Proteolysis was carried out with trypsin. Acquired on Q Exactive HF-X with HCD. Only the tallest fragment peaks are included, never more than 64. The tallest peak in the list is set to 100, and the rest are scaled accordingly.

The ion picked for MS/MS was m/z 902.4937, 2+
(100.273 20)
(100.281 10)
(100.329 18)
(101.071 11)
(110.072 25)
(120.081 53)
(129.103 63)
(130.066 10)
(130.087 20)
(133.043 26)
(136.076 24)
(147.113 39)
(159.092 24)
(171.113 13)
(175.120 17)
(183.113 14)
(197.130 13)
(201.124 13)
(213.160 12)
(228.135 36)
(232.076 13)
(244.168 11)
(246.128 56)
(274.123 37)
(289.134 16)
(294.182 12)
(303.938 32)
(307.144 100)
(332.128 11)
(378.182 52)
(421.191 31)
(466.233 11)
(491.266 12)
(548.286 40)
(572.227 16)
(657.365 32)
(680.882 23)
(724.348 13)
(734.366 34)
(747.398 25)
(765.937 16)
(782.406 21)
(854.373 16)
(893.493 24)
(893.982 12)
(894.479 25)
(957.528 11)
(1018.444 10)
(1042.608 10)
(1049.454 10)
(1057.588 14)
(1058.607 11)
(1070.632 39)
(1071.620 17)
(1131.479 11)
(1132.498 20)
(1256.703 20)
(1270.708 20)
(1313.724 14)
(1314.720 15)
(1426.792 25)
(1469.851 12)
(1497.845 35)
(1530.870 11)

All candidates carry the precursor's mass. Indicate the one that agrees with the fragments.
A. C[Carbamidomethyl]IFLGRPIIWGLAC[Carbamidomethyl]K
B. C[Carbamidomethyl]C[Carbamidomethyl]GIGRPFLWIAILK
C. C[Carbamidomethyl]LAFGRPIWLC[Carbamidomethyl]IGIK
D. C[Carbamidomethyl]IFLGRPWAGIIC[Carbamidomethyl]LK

Choice A, C[Carbamidomethyl]IFLGRPIIWGLAC[Carbamidomethyl]K. Ion types: b and y; matched: 20 for A, 1 for B, 4 for C and 8 for D.

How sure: 0.99
Peak labels: [(147.113, "y(1)"), (307.144, "y(2)"), (378.182, "y(3)"), (491.266, "y(4)"), (548.286, "y(5)"), (734.366, "y(6)"), (1057.588, "y(9)"), (1270.708, "y(11)"), (1530.870, "y(13)"), (765.937, "y(13) 2+"), (274.123, "b(2)"), (421.191, "b(3)"), (747.398, "b(6)"), (957.528, "b(8)"), (1070.632, "b(9)"), (1256.703, "b(10)"), (1313.724, "b(11)"), (657.365, "b(11) 2+"), (1426.792, "b(12)"), (1497.845, "b(13)"), (129.103, "y(1)-H2O"), (130.087, "y(1)-NH3"), (289.134, "y(2)-H2O"), (133.043, "a(1)"), (246.128, "a(2)"), (1469.851, "a(13)"), (893.493, "precursor-H2O 2+"), (893.982, "precursor-NH3 2+"), (171.113, "internal LG"), (232.076, "internal AC[Carbamidomethyl]"), (120.081, "immonium F"), (159.092, "immonium W"), (894.479, "precursor-NH3 2+ M+1"), (1314.720, "b(11) M+1")]